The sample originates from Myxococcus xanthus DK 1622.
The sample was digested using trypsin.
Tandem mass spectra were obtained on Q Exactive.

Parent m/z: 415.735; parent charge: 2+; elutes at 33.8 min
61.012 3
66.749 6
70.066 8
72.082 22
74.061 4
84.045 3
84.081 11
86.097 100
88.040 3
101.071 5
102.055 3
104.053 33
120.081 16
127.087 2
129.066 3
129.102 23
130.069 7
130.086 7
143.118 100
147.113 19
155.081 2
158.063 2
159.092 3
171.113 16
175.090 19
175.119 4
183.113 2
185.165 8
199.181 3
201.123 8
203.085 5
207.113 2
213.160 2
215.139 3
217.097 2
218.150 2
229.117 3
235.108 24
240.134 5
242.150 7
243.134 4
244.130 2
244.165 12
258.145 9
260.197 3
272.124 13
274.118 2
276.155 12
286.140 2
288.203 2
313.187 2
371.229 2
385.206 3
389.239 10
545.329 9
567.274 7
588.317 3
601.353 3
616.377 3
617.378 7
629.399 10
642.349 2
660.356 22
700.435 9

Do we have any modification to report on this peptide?
No.

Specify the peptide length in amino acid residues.
8 amino acid residues.

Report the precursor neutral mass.
829.455 Da [(m/z − 1.00728) × 2].

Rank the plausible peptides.
GLDGVLEK
ID confidence: 99%
Also possible: none

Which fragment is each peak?
a2 at 143.118, L/I immonium at 86.097, y1-H2O at 129.102, V immonium at 72.082, y6 at 660.356, y1 at 147.113, b2 at 171.113, int DGV at 272.124, y2 at 276.155, K-NH3 immonium at 84.081, y3 at 389.239, y5 at 545.329, a3 at 258.145, int VL-CO at 185.165, int LD-CO at 201.123, y1-NH3 at 130.086, int LE at 243.134, int LDGV at 385.206, E immonium at 102.055, E-H2O immonium at 84.045, int LD at 229.117, D immonium at 88.040, int LE-CO at 215.139, b3 at 286.140, y6-H2O at 642.349, y3-H2O at 371.229, int VL at 213.160

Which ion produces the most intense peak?
The identity of the m/z 143.118 peak is a2: the first 2 residues (GL), charge 1+, minus CO.